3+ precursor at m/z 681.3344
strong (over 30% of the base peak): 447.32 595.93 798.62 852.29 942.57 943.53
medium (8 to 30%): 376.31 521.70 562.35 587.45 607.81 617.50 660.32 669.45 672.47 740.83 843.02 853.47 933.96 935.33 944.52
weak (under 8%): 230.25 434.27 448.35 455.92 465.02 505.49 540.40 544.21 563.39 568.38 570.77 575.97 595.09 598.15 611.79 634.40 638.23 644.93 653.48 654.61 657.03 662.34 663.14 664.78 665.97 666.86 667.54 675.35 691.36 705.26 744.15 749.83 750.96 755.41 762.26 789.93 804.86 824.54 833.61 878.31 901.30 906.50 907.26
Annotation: no ion series assigned
Best candidate: no confident match
Measured neutral mass: 2040.981 Da

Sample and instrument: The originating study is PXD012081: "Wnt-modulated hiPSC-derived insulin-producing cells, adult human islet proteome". The material is from Homo sapiens. Proteins were digested with trypsin. Measured on Orbitrap Fusion (CID). Expect fragment mass errors of up to 0.5 m/z.